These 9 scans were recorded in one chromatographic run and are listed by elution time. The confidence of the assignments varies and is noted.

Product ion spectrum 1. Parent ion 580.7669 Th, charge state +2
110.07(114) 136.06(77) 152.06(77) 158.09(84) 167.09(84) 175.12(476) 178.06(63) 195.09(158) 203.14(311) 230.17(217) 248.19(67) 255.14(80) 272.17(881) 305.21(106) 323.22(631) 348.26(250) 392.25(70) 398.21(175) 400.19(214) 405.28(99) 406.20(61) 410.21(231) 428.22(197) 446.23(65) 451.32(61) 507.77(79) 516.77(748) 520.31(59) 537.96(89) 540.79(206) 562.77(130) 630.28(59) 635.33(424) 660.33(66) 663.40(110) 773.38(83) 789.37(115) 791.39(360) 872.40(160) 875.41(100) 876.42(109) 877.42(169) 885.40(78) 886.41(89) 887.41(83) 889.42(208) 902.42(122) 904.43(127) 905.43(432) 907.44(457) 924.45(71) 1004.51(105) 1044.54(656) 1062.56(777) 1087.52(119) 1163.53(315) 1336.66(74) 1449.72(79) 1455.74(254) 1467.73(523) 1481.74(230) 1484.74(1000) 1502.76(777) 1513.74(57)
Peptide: [TMTpro]-SQDSS[Phospho]PR, 95%
Intensity explained: 19%
Bonds covered: 5 of 6
Labelled peaks:
110.07(114)(unassigned) 136.06(77)(unassigned) 152.06(77)(unassigned) 158.09(84)(y1-NH3) 167.09(84)(unassigned) 175.12(476)(y1) 178.06(63)(unassigned) 195.09(158)(unassigned) 203.14(311)(unassigned) 230.17(217)(unassigned) 248.19(67)(unassigned) 255.14(80)(y2-NH3) 272.17(881)(y2) 305.21(106)(intact tag) 323.22(631)(unassigned) 348.26(250)(unassigned) 392.25(70)(b1) 398.21(175)(unassigned) 400.19(214)(unassigned) 405.28(99)(unassigned) 406.20(61)(unassigned) 410.21(231)(unassigned) 428.22(197)(y4-H3PO4) 446.23(65)(unassigned) 451.32(61)(unassigned) 507.77(79)(unassigned) 516.77(748)(unassigned) 520.31(59)(b2) 537.96(89)(unassigned) 540.79(206)(unassigned) 562.77(130)(unassigned) 630.28(59)(unassigned) 635.33(424)(b3) 660.33(66)(unassigned) 663.40(110)(unassigned) 773.38(83)(unassigned) 789.37(115)(unassigned) 791.39(360)(b5-H3PO4) 872.40(160)(unassigned) 875.41(100)(unassigned) 876.42(109)(unassigned) 877.42(169)(unassigned) 885.40(78)(unassigned) 886.41(89)(unassigned) 887.41(83)(unassigned) 889.42(208)(unassigned) 902.42(122)(unassigned) 904.43(127)(unassigned) 905.43(432)(unassigned) 907.44(457)(unassigned) 924.45(71)(unassigned) 1004.51(105)(unassigned) 1044.54(656)(unassigned) 1062.56(777)(unassigned) 1087.52(119)(unassigned) 1163.53(315)(unassigned) 1336.66(74)(unassigned) 1449.72(79)(unassigned) 1455.74(254)(unassigned) 1467.73(523)(unassigned) 1481.74(230)(unassigned) 1484.74(1000)(unassigned) 1502.76(777)(unassigned) 1513.74(57)(unassigned)

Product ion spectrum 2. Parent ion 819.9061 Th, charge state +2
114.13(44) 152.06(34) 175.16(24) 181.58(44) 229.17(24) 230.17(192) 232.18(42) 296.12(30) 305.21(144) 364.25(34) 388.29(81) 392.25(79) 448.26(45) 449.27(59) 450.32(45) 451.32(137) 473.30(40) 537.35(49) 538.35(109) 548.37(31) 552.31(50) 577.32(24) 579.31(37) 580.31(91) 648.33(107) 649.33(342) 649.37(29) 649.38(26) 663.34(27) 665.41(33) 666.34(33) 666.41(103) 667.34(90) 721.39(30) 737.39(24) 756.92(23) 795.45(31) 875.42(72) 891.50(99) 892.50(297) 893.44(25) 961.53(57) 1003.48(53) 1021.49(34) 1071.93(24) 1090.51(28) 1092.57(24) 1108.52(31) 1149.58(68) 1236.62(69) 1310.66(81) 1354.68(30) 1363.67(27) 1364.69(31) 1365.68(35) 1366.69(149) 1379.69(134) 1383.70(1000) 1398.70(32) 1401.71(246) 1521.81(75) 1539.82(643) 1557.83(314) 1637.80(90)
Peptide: [TMTpro]-SGMS[Phospho]PEQSK[TMTpro], 99%
Intensity explained: 29%
Bonds covered: 8 of 8
Protein's organism: Mus musculus
Labelled peaks:
114.13(44)(unassigned) 152.06(34)(unassigned) 175.16(24)(unassigned) 181.58(44)(unassigned) 229.17(24)(unassigned) 230.17(192)(unassigned) 232.18(42)(unassigned) 296.12(30)(unassigned) 305.21(144)(intact tag) 364.25(34)(a1) 388.29(81)(unassigned) 392.25(79)(b1) 448.26(45)(unassigned) 449.27(59)(b2) 450.32(45)(unassigned) 451.32(137)(y1) 473.30(40)(unassigned) 537.35(49)(unassigned) 538.35(109)(y2) 548.37(31)(unassigned) 552.31(50)(a3) 577.32(24)(unassigned) 579.31(37)(unassigned) 580.31(91)(b3) 648.33(107)(unassigned) 649.33(342)(b4-H3PO4) 649.37(29)(unassigned) 649.38(26)(y3-NH3) 663.34(27)(unassigned) 665.41(33)(unassigned) 666.34(33)(unassigned) 666.41(103)(y3) 667.34(90)(unassigned) 721.39(30)(unassigned) 737.39(24)(unassigned) 756.92(23)(unassigned) 795.45(31)(y4) 875.42(72)(b6-H3PO4) 891.50(99)(unassigned) 892.50(297)(y5) 893.44(25)(unassigned) 961.53(57)(y6-H3PO4) 1003.48(53)(b7-H3PO4) 1021.49(34)(unassigned) 1071.93(24)(unassigned) 1090.51(28)(b8-H3PO4) 1092.57(24)(y7-H3PO4) 1108.52(31)(unassigned) 1149.58(68)(y8-H3PO4) 1236.62(69)(unassigned) 1310.66(81)(unassigned) 1354.68(30)(unassigned) 1363.67(27)(unassigned) 1364.69(31)(unassigned) 1365.68(35)(unassigned) 1366.69(149)(unassigned) 1379.69(134)(unassigned) 1383.70(1000)(unassigned) 1398.70(32)(unassigned) 1401.71(246)(unassigned) 1521.81(75)(unassigned) 1539.82(643)(unassigned) 1557.83(314)(unassigned) 1637.80(90)(unassigned)

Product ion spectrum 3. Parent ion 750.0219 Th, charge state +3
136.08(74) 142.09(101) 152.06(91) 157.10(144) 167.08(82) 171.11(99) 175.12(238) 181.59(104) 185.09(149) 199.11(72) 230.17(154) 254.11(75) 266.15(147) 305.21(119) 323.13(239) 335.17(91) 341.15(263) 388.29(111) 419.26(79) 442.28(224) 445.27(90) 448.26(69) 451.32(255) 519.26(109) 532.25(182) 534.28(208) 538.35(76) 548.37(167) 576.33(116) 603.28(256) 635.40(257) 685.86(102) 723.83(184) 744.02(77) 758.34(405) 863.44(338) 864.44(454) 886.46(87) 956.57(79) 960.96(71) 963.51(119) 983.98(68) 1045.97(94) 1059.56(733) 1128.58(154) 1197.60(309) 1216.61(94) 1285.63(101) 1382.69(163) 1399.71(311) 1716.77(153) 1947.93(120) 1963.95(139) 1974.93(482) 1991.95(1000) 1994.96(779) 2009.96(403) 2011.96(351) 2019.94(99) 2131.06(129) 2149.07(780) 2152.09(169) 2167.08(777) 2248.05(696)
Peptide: [TMTpro]-NDPSVSVDY[Phospho]NTTEPAVR, 70%; else [TMTpro]-NDPS[Phospho]VSVDYNTTEPAVR, 10%
Positional isomers that this scan does not fully resolve.
Labelled peaks, taking the likeliest candidate:
136.08(74)(imm(Y)) 142.09(101)(unassigned) 152.06(91)(unassigned) 157.10(144)(unassigned) 167.08(82)(unassigned) 171.11(99)(unassigned) 175.12(238)(y1) 181.59(104)(unassigned) 185.09(149)(unassigned) 199.11(72)(unassigned) 230.17(154)(unassigned) 254.11(75)(unassigned) 266.15(147)(unassigned) 305.21(119)(intact tag) 323.13(239)(unassigned) 335.17(91)(unassigned) 341.15(263)(unassigned) 388.29(111)(unassigned) 419.26(79)(b1) 442.28(224)(y4) 445.27(90)(unassigned) 448.26(69)(unassigned) 451.32(255)(unassigned) 519.26(109)(unassigned) 532.25(182)(unassigned) 534.28(208)(b2) 538.35(76)(unassigned) 548.37(167)(unassigned) 576.33(116)(unassigned) 603.28(256)(unassigned) 635.40(257)(unassigned) 685.86(102)(unassigned) 723.83(184)(unassigned) 744.02(77)(precursor-H2O+++) 758.34(405)(unassigned) 863.44(338)(unassigned) 864.44(454)(unassigned) 886.46(87)(b6-H2O) 956.57(79)(unassigned) 960.96(71)(unassigned) 963.51(119)(unassigned) 983.98(68)(unassigned) 1045.97(94)(unassigned) 1059.56(733)(unassigned) 1128.58(154)(unassigned) 1197.60(309)(unassigned) 1216.61(94)(unassigned) 1285.63(101)(unassigned) 1382.69(163)(unassigned) 1399.71(311)(unassigned) 1716.77(153)(unassigned) 1947.93(120)(unassigned) 1963.95(139)(unassigned) 1974.93(482)(unassigned) 1991.95(1000)(unassigned) 1994.96(779)(unassigned) 2009.96(403)(unassigned) 2011.96(351)(unassigned) 2019.94(99)(unassigned) 2131.06(129)(unassigned) 2149.07(780)(unassigned) 2152.09(169)(unassigned) 2167.08(777)(unassigned) 2248.05(696)(precursor)

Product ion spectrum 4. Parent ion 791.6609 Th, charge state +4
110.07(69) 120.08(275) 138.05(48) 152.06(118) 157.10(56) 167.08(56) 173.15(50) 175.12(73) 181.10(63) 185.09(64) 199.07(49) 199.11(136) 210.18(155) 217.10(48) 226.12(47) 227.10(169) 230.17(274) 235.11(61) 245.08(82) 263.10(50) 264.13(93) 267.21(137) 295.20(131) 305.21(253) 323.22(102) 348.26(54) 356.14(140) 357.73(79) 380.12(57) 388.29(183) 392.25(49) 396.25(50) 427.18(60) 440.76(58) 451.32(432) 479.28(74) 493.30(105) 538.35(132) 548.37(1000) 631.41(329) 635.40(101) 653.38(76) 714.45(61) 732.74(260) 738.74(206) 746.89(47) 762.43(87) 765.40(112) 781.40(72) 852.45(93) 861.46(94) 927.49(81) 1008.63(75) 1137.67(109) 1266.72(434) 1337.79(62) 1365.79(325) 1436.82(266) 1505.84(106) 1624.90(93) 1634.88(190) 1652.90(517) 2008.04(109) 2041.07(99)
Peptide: [TMTpro]-SSPK[TMTpro]EEVASEPEEAASPTT[Phospho]PK[TMTpro], 95%
Intensity explained: 59%
Bonds covered: 13 of 20
Protein's organism: Mus musculus
Labelled peaks:
110.07(69)(unassigned) 120.08(275)(unassigned) 138.05(48)(unassigned) 152.06(118)(unassigned) 157.10(56)(SP-CO internal) 167.08(56)(SP-H2O internal) 173.15(50)(unassigned) 175.12(73)(unassigned) 181.10(63)(PT-H2O internal) 185.09(64)(SP internal) 199.07(49)(unassigned) 199.11(136)(PT internal) 210.18(155)(unassigned) 217.10(48)(unassigned) 226.12(47)(unassigned) 227.10(169)(EP internal) 230.17(274)(unassigned) 235.11(61)(unassigned) 245.08(82)(unassigned) 263.10(50)(unassigned) 264.13(93)(unassigned) 267.21(137)(unassigned) 295.20(131)(unassigned) 305.21(253)(intact tag) 323.22(102)(unassigned) 348.26(54)(unassigned) 356.14(140)(EPE internal) 357.73(79)(unassigned) 380.12(57)(PTT[Phospho] internal) 388.29(183)(unassigned) 392.25(49)(b1) 396.25(50)(unassigned) 427.18(60)(PEEA internal) 440.76(58)(unassigned) 451.32(432)(y1) 479.28(74)(b2) 493.30(105)(unassigned) 538.35(132)(unassigned) 548.37(1000)(y2) 631.41(329)(y3-H3PO4) 635.40(101)(unassigned) 653.38(76)(unassigned) 714.45(61)(unassigned) 732.74(260)(unassigned) 738.74(206)(unassigned) 746.89(47)(unassigned) 762.43(87)(b9++) 765.40(112)(unassigned) 781.40(72)(unassigned) 852.45(93)(unassigned) 861.46(94)(unassigned) 927.49(81)(y5) 1008.63(75)(b4) 1137.67(109)(b5) 1266.72(434)(b6) 1337.79(62)(a7) 1365.79(325)(b7) 1436.82(266)(b8) 1505.84(106)(b9-H2O) 1624.90(93)(a10) 1634.88(190)(b10-H2O) 1652.90(517)(b10) 2008.04(109)(b13) 2041.07(99)(unassigned)

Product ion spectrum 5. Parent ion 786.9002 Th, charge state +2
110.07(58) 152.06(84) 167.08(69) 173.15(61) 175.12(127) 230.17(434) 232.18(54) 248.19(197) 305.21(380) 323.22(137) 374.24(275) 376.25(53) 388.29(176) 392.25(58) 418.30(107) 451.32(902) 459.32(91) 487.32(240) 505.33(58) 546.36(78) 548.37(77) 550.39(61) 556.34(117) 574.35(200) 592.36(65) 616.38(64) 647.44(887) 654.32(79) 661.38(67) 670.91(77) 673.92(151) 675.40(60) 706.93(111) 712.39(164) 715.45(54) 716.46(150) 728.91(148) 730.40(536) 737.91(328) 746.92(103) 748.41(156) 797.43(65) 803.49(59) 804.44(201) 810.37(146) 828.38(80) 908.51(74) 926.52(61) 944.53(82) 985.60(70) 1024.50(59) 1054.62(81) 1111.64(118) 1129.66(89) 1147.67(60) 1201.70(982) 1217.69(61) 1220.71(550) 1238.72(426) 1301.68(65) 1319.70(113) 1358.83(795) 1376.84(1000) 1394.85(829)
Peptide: [TMTpro]-SLS[Phospho]SS[Phospho]PVK[TMTpro], 70%; else [TMTpro]-SLSS[Phospho]S[Phospho]PVK[TMTpro], 20%
Positional isomers that this scan does not fully resolve.
Protein's organism: Mus musculus
Labelled peaks, taking the likeliest candidate:
110.07(58)(unassigned) 152.06(84)(unassigned) 167.08(69)(unassigned) 173.15(61)(unassigned) 175.12(127)(unassigned) 230.17(434)(unassigned) 232.18(54)(unassigned) 248.19(197)(unassigned) 305.21(380)(intact tag) 323.22(137)(unassigned) 374.24(275)(unassigned) 376.25(53)(unassigned) 388.29(176)(unassigned) 392.25(58)(b1) 418.30(107)(unassigned) 451.32(902)(y1) 459.32(91)(unassigned) 487.32(240)(b2-H2O) 505.33(58)(b2) 546.36(78)(unassigned) 548.37(77)(unassigned) 550.39(61)(y2) 556.34(117)(unassigned) 574.35(200)(b3-H3PO4) 592.36(65)(unassigned) 616.38(64)(unassigned) 647.44(887)(y3) 654.32(79)(b3-H2O) 661.38(67)(b4-H3PO4) 670.91(77)(unassigned) 673.92(151)(unassigned) 675.40(60)(unassigned) 706.93(111)(unassigned) 712.39(164)(unassigned) 715.45(54)(unassigned) 716.46(150)(y4-H3PO4) 728.91(148)(unassigned) 730.40(536)(unassigned) 737.91(328)(precursor-H3PO4++) 746.92(103)(unassigned) 748.41(156)(unassigned) 797.43(65)(unassigned) 803.49(59)(y5-H3PO4) 804.44(201)(unassigned) 810.37(146)(unassigned) 828.38(80)(b5-H3PO4) 908.51(74)(unassigned) 926.52(61)(unassigned) 944.53(82)(unassigned) 985.60(70)(unassigned) 1024.50(59)(b7-H3PO4) 1054.62(81)(unassigned) 1111.64(118)(unassigned) 1129.66(89)(unassigned) 1147.67(60)(unassigned) 1201.70(982)(unassigned) 1217.69(61)(unassigned) 1220.71(550)(unassigned) 1238.72(426)(unassigned) 1301.68(65)(unassigned) 1319.70(113)(unassigned) 1358.83(795)(unassigned) 1376.84(1000)(unassigned) 1394.85(829)(unassigned)

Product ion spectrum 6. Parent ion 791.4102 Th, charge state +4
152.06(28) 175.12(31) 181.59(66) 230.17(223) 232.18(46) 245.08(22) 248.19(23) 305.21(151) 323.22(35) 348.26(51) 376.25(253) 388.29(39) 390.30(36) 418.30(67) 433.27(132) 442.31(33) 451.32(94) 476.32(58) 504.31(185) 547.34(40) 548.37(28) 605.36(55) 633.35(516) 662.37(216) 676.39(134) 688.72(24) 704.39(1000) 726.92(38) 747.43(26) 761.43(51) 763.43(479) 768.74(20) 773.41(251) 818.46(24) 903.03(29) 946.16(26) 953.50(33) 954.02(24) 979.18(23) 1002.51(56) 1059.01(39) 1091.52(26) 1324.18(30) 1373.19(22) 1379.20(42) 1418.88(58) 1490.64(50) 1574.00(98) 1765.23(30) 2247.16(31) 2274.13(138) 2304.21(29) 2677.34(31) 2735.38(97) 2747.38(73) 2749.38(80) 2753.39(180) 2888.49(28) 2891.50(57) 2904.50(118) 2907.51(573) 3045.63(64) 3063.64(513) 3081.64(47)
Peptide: [TMTpro]-IEDVGS[Phospho]DEEDDSGK[TMTpro]DK[TMTpro]K[TMTpro], 90%
Intensity explained: 13%
Bonds covered: 8 of 16
Protein's organism: Mus musculus
Labelled peaks:
152.06(28)(unassigned) 175.12(31)(unassigned) 181.59(66)(unassigned) 230.17(223)(unassigned) 232.18(46)(unassigned) 245.08(22)(unassigned) 248.19(23)(unassigned) 305.21(151)(intact tag) 323.22(35)(unassigned) 348.26(51)(unassigned) 376.25(253)(unassigned) 388.29(39)(unassigned) 390.30(36)(a1) 418.30(67)(b1) 433.27(132)(unassigned) 442.31(33)(y2++) 451.32(94)(y1) 476.32(58)(unassigned) 504.31(185)(unassigned) 547.34(40)(b2) 548.37(28)(unassigned) 605.36(55)(unassigned) 633.35(516)(unassigned) 662.37(216)(b3) 676.39(134)(unassigned) 688.72(24)(unassigned) 704.39(1000)(unassigned) 726.92(38)(unassigned) 747.43(26)(unassigned) 761.43(51)(b4) 763.43(479)(unassigned) 768.74(20)(unassigned) 773.41(251)(unassigned) 818.46(24)(b5) 903.03(29)(y8++) 946.16(26)(unassigned) 953.50(33)(unassigned) 954.02(24)(unassigned) 979.18(23)(unassigned) 1002.51(56)(b7-H3PO4) 1059.01(39)(unassigned) 1091.52(26)(b15-H3PO4++) 1324.18(30)(y16-H3PO4++) 1373.19(22)(unassigned) 1379.20(42)(unassigned) 1418.88(58)(unassigned) 1490.64(50)(b11-H3PO4) 1574.00(98)(unassigned) 1765.23(30)(unassigned) 2247.16(31)(unassigned) 2274.13(138)(unassigned) 2304.21(29)(y13-H3PO4) 2677.34(31)(unassigned) 2735.38(97)(unassigned) 2747.38(73)(unassigned) 2749.38(80)(unassigned) 2753.39(180)(unassigned) 2888.49(28)(unassigned) 2891.50(57)(unassigned) 2904.50(118)(unassigned) 2907.51(573)(unassigned) 3045.63(64)(unassigned) 3063.64(513)(unassigned) 3081.64(47)(unassigned)

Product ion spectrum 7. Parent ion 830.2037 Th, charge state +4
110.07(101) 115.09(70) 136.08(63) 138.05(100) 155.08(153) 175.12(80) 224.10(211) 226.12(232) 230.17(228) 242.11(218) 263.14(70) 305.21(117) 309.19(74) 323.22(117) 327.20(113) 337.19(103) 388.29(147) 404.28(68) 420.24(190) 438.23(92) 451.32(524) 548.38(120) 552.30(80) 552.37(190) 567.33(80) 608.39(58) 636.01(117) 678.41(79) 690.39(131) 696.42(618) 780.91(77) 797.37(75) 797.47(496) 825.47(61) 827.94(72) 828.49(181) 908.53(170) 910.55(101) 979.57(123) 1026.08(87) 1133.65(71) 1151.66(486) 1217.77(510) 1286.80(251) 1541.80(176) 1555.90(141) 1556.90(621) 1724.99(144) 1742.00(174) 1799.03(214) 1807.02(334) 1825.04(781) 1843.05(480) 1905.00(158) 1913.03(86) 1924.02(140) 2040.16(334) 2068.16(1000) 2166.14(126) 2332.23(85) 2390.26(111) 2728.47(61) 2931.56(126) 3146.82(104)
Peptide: [TMTpro]-DK[TMTpro]RPLS[Phospho]GPDVSTPQPGSLTSGTK[TMTpro], 90%
Intensity explained: 36%
Bonds covered: 8 of 22
Protein's organism: Mus musculus
Labelled peaks:
110.07(101)(unassigned) 115.09(70)(unassigned) 136.08(63)(unassigned) 138.05(100)(unassigned) 155.08(153)(unassigned) 175.12(80)(unassigned) 224.10(211)(PGS-H2O internal) 226.12(232)(unassigned) 230.17(228)(unassigned) 242.11(218)(PGS internal) 263.14(70)(unassigned) 305.21(117)(intact tag) 309.19(74)(unassigned) 323.22(117)(unassigned) 327.20(113)(unassigned) 337.19(103)(unassigned) 388.29(147)(unassigned) 404.28(68)(unassigned) 420.24(190)(b1) 438.23(92)(unassigned) 451.32(524)(y1) 548.38(120)(unassigned) 552.30(80)(b9+++) 552.37(190)(y2) 567.33(80)(y9-H2O++) 608.39(58)(unassigned) 636.01(117)(unassigned) 678.41(79)(y4-H2O) 690.39(131)(unassigned) 696.42(618)(y4) 780.91(77)(unassigned) 797.37(75)(unassigned) 797.47(496)(y5) 825.47(61)(unassigned) 827.94(72)(b9++) 828.49(181)(b10-H3PO4++) 908.53(170)(unassigned) 910.55(101)(y6) 979.57(123)(y7-H2O) 1026.08(87)(unassigned) 1133.65(71)(y9-H2O) 1151.66(486)(y9) 1217.77(510)(unassigned) 1286.80(251)(unassigned) 1541.80(176)(unassigned) 1555.90(141)(unassigned) 1556.90(621)(b9-H3PO4) 1724.99(144)(unassigned) 1742.00(174)(unassigned) 1799.03(214)(unassigned) 1807.02(334)(unassigned) 1825.04(781)(unassigned) 1843.05(480)(unassigned) 1905.00(158)(unassigned) 1913.03(86)(unassigned) 1924.02(140)(b12-H2O) 2040.16(334)(unassigned) 2068.16(1000)(unassigned) 2166.14(126)(unassigned) 2332.23(85)(unassigned) 2390.26(111)(unassigned) 2728.47(61)(unassigned) 2931.56(126)(unassigned) 3146.82(104)(unassigned)

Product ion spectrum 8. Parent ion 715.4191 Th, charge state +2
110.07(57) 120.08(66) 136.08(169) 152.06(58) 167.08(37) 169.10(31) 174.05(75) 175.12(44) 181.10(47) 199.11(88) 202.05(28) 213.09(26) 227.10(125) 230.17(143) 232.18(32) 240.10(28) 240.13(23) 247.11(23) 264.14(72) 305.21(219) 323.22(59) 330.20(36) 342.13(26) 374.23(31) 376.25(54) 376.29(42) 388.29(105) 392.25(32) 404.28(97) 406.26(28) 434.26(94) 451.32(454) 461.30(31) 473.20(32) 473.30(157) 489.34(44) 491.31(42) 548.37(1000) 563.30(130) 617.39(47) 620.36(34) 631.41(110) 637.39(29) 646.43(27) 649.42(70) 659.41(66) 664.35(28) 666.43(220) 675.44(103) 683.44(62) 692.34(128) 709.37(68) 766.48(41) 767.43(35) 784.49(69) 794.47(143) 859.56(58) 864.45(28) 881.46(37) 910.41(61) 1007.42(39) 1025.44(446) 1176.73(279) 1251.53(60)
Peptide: [TMTpro]-VS[Phospho]PLTPK[TMTpro], 99%
Intensity explained: 42%
Bonds covered: 5 of 6
Protein's organism: Mus musculus
Labelled peaks:
110.07(57)(unassigned) 120.08(66)(unassigned) 136.08(169)(unassigned) 152.06(58)(unassigned) 167.08(37)(unassigned) 169.10(31)(unassigned) 174.05(75)(unassigned) 175.12(44)(unassigned) 181.10(47)(unassigned) 199.11(88)(unassigned) 202.05(28)(unassigned) 213.09(26)(unassigned) 227.10(125)(unassigned) 230.17(143)(unassigned) 232.18(32)(unassigned) 240.10(28)(unassigned) 240.13(23)(unassigned) 247.11(23)(unassigned) 264.14(72)(unassigned) 305.21(219)(intact tag) 323.22(59)(unassigned) 330.20(36)(unassigned) 342.13(26)(unassigned) 374.23(31)(unassigned) 376.25(54)(unassigned) 376.29(42)(a1) 388.29(105)(unassigned) 392.25(32)(unassigned) 404.28(97)(b1) 406.26(28)(unassigned) 434.26(94)(unassigned) 451.32(454)(y1) 461.30(31)(unassigned) 473.20(32)(unassigned) 473.30(157)(b2-H3PO4) 489.34(44)(unassigned) 491.31(42)(unassigned) 548.37(1000)(y2) 563.30(130)(unassigned) 617.39(47)(unassigned) 620.36(34)(unassigned) 631.41(110)(y3-H2O) 637.39(29)(unassigned) 646.43(27)(unassigned) 649.42(70)(y3) 659.41(66)(unassigned) 664.35(28)(unassigned) 666.43(220)(precursor-H3PO4++) 675.44(103)(unassigned) 683.44(62)(b4-H3PO4) 692.34(128)(unassigned) 709.37(68)(unassigned) 766.48(41)(unassigned) 767.43(35)(unassigned) 784.49(69)(b5-H3PO4) 794.47(143)(unassigned) 859.56(58)(y5) 864.45(28)(b5-H2O) 881.46(37)(unassigned) 910.41(61)(unassigned) 1007.42(39)(unassigned) 1025.44(446)(unassigned) 1176.73(279)(unassigned) 1251.53(60)(unassigned)

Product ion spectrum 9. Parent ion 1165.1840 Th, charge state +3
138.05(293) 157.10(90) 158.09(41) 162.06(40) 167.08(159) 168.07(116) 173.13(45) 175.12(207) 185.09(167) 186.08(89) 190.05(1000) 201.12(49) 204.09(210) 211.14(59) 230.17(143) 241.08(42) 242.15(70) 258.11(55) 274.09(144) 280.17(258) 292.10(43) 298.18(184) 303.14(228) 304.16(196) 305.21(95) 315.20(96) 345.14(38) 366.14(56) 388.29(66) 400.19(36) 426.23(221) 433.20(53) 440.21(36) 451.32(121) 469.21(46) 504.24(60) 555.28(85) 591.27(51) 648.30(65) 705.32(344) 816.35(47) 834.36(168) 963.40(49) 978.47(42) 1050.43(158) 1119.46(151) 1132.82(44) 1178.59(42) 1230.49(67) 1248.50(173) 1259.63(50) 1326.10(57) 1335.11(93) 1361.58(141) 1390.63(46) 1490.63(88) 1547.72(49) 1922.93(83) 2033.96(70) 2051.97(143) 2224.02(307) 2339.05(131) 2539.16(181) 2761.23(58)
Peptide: [Acetyl]-M[Oxidation]LPSLQESLDGDEK[TMTpro]ELES[Phospho]SEEGGSAEER, 98%
Intensity explained: 74%
Bonds covered: 13 of 27
Labelled peaks:
138.05(293)(unassigned) 157.10(90)(PS-CO internal) 158.09(41)(y1-NH3) 162.06(40)(a1) 167.08(159)(PS-H2O internal) 168.07(116)(unassigned) 173.13(45)(SL-CO internal) 175.12(207)(y1) 185.09(167)(PS internal) 186.08(89)(unassigned) 190.05(1000)(b1) 201.12(49)(SL internal) 204.09(210)(unassigned) 211.14(59)(LP internal) 230.17(143)(unassigned) 241.08(42)(unassigned) 242.15(70)(LQ internal) 258.11(55)(QE internal) 274.09(144)(unassigned) 280.17(258)(LPS-H2O internal) 292.10(43)(unassigned) 298.18(184)(LPS internal) 303.14(228)(b2) 304.16(196)(y2) 305.21(95)(intact tag) 315.20(96)(unassigned) 345.14(38)(QES internal) 366.14(56)(unassigned) 388.29(66)(unassigned) 400.19(36)(b3) 426.23(221)(PSLQ internal) 433.20(53)(y3) 440.21(36)(unassigned) 451.32(121)(unassigned) 469.21(46)(b4-H2O) 504.24(60)(y4) 555.28(85)(PSLQE internal) 591.27(51)(y5) 648.30(65)(y6) 705.32(344)(y7) 816.35(47)(y8-H2O) 834.36(168)(y8) 963.40(49)(y9) 978.47(42)(unassigned) 1050.43(158)(y10) 1119.46(151)(y11-H3PO4) 1132.82(44)(unassigned) 1178.59(42)(unassigned) 1230.49(67)(unassigned) 1248.50(173)(y12-H3PO4) 1259.63(50)(unassigned) 1326.10(57)(unassigned) 1335.11(93)(unassigned) 1361.58(141)(y13-H3PO4) 1390.63(46)(unassigned) 1490.63(88)(y14-H3PO4) 1547.72(49)(unassigned) 1922.93(83)(y15-H3PO4) 2033.96(70)(unassigned) 2051.97(143)(y16-H3PO4) 2224.02(307)(y18-H3PO4) 2339.05(131)(y19-H3PO4) 2539.16(181)(y21-H3PO4) 2761.23(58)(unassigned)

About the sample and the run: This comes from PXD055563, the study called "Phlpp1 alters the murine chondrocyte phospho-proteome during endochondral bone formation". Organism(s): Mus musculus. Conditions of this sample: material: chondrocytes; extract: phosphopeptide enriched (Fe-NTA); fraction: 04. Proteins were proteolysed with trypsin. Tandem mass spectra were obtained on Orbitrap Fusion Lumos.